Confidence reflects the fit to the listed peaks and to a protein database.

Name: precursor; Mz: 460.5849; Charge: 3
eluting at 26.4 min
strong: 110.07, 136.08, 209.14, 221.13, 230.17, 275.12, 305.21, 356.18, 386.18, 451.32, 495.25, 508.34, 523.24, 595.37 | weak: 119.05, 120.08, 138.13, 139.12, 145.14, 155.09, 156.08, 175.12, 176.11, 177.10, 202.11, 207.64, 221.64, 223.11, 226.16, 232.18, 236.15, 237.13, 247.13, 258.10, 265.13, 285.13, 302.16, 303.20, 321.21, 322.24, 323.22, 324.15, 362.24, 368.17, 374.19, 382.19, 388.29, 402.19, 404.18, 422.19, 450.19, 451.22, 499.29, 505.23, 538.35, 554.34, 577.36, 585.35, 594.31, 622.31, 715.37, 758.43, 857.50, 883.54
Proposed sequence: TFHHVYSGK[TMTpro]
Conf.: firm, 99%
Mods: a TMTpro tag on K9
Bond coverage: 6 of 8
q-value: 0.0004
From protein: Nucleolar RNA helicase 2 (Ddx21, Q9JIK5)
Position in protein: 288-296
Species: Mus musculus
Measured neutral mass: 1378.733 Da
Assignments:
y1 +K[TMTpro]	451.32
y1++	226.16
y2 +G	508.34
y3 +S	595.37
y4 +Y	758.43
y5 +V	857.50
b3 +TFH	386.18
b4 +H	523.24
b5 +V	622.31
y3-H2O	577.36
b3-H2O	368.17
b4-H2O	505.23
a2	221.13
a4	495.25
a5	594.31
internal-HV-CO	209.14
internal-HV	237.13
internal-HH-CO	247.13
internal-HH	275.12
internal-FH	285.13
internal-HHV	374.19
internal-FHH	422.19
imm. H	110.07
imm. F	120.08
imm. Y	136.08
cleaved tag	305.21

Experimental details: Derived from Mus musculus. Cleavage enzyme: trypsin. MS used: Orbitrap Fusion Lumos.